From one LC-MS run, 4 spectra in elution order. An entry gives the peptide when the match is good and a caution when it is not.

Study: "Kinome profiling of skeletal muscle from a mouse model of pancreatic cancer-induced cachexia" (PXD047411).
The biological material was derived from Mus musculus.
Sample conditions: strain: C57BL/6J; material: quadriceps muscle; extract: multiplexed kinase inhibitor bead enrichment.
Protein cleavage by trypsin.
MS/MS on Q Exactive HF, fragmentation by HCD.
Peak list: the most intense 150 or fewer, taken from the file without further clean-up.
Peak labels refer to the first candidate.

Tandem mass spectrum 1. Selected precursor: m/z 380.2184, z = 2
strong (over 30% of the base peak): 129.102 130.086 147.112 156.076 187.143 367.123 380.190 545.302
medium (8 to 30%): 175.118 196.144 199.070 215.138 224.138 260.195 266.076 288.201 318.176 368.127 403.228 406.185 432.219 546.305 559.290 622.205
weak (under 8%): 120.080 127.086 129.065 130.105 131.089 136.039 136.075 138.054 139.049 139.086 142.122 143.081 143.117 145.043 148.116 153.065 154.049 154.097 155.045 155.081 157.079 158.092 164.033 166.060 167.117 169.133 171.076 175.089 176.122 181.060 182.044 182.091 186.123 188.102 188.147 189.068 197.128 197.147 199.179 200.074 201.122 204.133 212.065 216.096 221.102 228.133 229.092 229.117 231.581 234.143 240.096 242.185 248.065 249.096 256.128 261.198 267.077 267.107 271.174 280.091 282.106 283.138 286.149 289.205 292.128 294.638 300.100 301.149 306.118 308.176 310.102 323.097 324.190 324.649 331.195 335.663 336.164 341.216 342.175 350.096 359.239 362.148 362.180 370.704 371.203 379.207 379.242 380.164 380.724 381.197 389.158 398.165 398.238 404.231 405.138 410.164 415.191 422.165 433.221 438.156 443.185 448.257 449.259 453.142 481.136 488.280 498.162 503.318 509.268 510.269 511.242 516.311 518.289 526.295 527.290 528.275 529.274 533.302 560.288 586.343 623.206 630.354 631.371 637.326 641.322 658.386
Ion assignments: y1 at 147.112, y2 at 204.133, y3 at 318.176, y4 at 432.219, y5 at 545.302, y6 at 658.386, b2 at 215.138, y1-H2O at 129.102, y1-NH3 at 130.086, y2-H2O at 186.123, y3-NH3 at 301.149, y4-NH3 at 415.191, y5-NH3 at 528.275, b2-H2O at 197.128, a2 at 187.143, internal ILN at 341.216, internal LNN at 342.175, y1-H2O iso1 at 130.105, y1-NH3 iso1 at 131.089, y1 iso1 at 148.116, a2 iso1 at 188.147, y4 iso1 at 433.221, y5-NH3 iso1 at 529.274, y5 iso1 at 546.305
Best match: TILNNGK
Probability: 95%
Molecular formula: C32H58N10O11
Monoisotopic mass: 758.4287 Da
Organism: Mus musculus
Observed mass: 758.422 Da

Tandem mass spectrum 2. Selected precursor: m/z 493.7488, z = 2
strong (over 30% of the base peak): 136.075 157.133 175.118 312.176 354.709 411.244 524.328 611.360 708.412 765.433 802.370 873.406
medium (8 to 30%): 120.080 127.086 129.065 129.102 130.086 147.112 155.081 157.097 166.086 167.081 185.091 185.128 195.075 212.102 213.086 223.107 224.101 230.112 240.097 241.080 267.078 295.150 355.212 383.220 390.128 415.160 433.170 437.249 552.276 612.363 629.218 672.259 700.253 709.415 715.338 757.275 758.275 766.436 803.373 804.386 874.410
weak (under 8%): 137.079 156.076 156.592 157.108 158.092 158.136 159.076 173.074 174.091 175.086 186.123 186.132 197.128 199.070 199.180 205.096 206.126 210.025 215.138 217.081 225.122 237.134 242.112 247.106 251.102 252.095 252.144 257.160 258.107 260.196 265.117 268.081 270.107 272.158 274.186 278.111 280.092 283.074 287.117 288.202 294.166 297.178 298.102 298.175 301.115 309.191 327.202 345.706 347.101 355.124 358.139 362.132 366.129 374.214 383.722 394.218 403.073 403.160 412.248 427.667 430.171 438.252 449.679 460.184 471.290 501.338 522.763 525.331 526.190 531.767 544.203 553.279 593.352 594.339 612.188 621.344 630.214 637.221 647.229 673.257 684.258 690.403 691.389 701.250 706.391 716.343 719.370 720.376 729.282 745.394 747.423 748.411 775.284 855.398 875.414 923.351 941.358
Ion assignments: y1 at 175.118, y2 at 312.176, y5 at 715.338, y6 at 802.370, y7 at 873.406, b2 at 185.128, b3 at 272.158, y1-H2O at 157.108, y1-NH3 at 158.092, y2-H2O at 294.166, y2-NH3 at 295.150, y7-H2O at 855.398, a2 at 157.133, a2 iso1 at 158.136, b2 iso1 at 186.132, y5 iso1 at 716.343, y6 iso1 at 803.373, y7 iso1 at 874.410, y7 iso2 at 875.414
Best match: LASC(cam)SRHR
Probability: 65%
Observed mass: 985.483 Da

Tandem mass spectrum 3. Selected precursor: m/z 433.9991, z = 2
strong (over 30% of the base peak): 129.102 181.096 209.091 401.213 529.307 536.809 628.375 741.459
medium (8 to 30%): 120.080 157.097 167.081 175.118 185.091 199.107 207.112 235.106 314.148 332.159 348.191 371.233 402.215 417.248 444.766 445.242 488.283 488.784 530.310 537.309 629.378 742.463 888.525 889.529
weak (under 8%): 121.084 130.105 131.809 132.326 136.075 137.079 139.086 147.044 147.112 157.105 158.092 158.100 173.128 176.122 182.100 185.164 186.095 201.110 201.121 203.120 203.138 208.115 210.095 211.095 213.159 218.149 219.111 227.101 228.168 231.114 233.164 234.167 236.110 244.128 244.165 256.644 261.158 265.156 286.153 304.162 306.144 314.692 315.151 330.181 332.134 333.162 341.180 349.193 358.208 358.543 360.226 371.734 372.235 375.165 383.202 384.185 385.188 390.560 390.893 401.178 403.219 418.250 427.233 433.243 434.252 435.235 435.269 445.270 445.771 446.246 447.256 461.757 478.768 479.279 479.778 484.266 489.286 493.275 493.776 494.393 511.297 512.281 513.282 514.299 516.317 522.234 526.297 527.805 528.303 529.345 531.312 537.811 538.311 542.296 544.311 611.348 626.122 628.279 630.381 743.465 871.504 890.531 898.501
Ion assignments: nothing assigned
Best match: no reliable match
Observed mass: 865.984 Da
Part of the spectrum fits: EPPSFLVKPER, charge 3, m/z 433.57; its peaks: y1 at 175.118, b2 at 227.101, y2 at 304.162, y3 at 401.213, y4 at 529.307, y5 at 628.375, y6 at 741.459, y7 at 888.525, b8 at 898.501

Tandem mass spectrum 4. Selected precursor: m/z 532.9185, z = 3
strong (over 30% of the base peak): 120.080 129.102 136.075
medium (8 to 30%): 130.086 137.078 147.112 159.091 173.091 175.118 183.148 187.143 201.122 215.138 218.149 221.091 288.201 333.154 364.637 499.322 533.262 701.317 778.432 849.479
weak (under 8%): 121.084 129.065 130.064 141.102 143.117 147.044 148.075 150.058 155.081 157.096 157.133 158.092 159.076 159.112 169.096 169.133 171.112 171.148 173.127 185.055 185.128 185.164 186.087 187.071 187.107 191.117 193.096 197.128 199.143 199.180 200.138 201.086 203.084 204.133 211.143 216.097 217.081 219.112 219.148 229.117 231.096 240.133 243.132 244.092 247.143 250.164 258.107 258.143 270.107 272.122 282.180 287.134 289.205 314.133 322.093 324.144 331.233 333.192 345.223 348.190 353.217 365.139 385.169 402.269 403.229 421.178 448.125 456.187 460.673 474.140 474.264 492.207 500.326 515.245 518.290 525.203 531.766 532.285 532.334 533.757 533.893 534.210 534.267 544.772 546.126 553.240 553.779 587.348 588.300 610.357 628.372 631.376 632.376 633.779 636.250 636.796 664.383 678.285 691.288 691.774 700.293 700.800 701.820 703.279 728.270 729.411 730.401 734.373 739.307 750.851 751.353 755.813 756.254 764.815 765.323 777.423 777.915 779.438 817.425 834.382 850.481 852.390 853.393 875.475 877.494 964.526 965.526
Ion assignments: nothing assigned
Best match: unidentified
Observed mass: 1595.734 Da